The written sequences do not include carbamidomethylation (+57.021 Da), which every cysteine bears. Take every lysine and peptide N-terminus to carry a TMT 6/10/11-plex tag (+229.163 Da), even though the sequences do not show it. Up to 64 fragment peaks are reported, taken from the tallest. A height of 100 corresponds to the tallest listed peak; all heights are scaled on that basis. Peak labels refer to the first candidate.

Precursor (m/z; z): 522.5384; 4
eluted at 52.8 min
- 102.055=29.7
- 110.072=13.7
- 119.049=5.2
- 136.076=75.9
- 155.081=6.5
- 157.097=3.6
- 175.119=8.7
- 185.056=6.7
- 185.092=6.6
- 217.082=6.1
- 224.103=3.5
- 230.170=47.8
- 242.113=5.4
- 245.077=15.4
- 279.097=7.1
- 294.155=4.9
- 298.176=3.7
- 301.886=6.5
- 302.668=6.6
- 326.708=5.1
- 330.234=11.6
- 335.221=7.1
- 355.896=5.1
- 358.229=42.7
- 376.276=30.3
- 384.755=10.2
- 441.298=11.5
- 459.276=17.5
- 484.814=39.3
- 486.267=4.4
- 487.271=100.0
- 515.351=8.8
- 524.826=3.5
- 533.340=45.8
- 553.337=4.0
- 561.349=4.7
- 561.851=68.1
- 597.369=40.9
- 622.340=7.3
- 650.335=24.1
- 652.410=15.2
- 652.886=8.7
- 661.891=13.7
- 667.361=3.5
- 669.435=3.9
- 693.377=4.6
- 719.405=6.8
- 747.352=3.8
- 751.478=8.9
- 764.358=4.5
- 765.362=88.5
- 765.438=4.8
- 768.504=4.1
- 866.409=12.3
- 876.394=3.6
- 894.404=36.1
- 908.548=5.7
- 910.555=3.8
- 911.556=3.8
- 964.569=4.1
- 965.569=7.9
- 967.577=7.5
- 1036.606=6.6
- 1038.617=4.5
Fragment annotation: 102.055 = E immonium | 110.072 = H immonium | 136.076 = Y immonium | 155.081 = int(GP) | 157.097 = int(PS-28) | 185.092 = int(PS) | 217.082 = int(DE-28) | 224.103 = int(GPS-18) | 230.170 = whole tag | 242.113 = int(GPS) | 245.077 = int(DE) | 279.097 = int(YD) | 298.176 = int(PSI) | 326.708 = y3-17^2 | 330.234 = a1 | 335.221 = y3^2 | 355.896 = y7^3 | 358.229 = b1 | 376.276 = y1 | 384.755 = y4^2 | 441.298 = y5^2 | 459.276 = a2 | 484.814 = y6^2 | 487.271 = b2 | 515.351 = y2-17 | 524.826 = y7-17^2 | 533.340 = y7^2 | 553.337 = y8-17^2 | 561.851 = y8^2 | 597.369 = y9^2 | 622.340 = a3 | 650.335 = b3 | 652.410 = y3-17 | 652.886 = y10-18^2 | 661.891 = y10^2 | 669.435 = y3 | 719.405 = y11^2 | 747.352 = b4-18 | 751.478 = y4-17 | 765.362 = b4 | 768.504 = y4 | 866.409 = a5 | 876.394 = b5-18 | 894.404 = b5
Peptide: QEYDEAGPSIVHRK [confident, 99%]
Modifications: only the fixed ones | Calculated monoisotopic mass: 2086.1213 Da | Mass error: +1.5 ppm | Backbone bonds with an ion: 12 of 13 | Measured neutral mass: 2086.124 Da | Stretches of unproven order: H12-R13

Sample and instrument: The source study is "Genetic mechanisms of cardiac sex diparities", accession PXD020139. Material from Mus musculus was analysed. Sample details: material: heart; mixed conditions: sexes and strains or genotypes in one TMT set; fraction: 3. Protease for the digest: trypsin. Instrument and fragmentation method: Q Exactive HF, HCD.